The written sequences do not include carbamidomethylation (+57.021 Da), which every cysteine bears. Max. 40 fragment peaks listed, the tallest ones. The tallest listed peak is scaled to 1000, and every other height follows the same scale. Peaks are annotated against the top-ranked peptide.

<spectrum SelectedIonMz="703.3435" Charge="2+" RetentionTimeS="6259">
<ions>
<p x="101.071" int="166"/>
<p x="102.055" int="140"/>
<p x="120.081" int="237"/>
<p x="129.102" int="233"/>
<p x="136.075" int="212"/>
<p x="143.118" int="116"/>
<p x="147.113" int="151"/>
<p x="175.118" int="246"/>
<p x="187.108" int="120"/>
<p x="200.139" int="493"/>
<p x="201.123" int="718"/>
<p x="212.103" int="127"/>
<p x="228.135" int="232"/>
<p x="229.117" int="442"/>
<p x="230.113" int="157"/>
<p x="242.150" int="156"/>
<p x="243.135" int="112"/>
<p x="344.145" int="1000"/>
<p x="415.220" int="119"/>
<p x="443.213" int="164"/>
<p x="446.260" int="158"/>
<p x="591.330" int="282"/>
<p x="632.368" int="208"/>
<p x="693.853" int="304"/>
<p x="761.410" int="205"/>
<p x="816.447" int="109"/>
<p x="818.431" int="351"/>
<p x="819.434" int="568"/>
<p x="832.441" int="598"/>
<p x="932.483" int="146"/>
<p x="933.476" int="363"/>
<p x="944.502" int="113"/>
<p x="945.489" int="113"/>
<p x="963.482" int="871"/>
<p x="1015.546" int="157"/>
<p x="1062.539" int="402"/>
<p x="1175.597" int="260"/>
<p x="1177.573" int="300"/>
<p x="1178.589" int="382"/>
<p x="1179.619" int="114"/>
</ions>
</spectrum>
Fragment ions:
y1	147.113
y4	446.260
y6	632.368
y7	761.410
y8	832.441
y9	963.482
y10	1062.539
y11	1177.573
b2	229.117
b3	344.145
b4	443.213
y1-H2O	129.102
a2	201.123
a4	415.220
internal-SV	187.108
internal-LE	243.135
imm. E	102.055
Peptide matches:
- DLDVMAESVGLEK [almost certain]
PTMs: none
Elemental formula: C59H100N14O23S
Theoretical neutral mass: 1404.6806 Da
Bond coverage: 8 of 12
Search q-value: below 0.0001
Measured neutral mass: 1404.672 Da
Order not shown by the fragments: D1-L2, S8-V9, G10-E12

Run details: Proteins were cut into peptides with trypsin. The measurements used Orbitrap Exploris 480 as the mass spectrometer and HCD for fragmentation.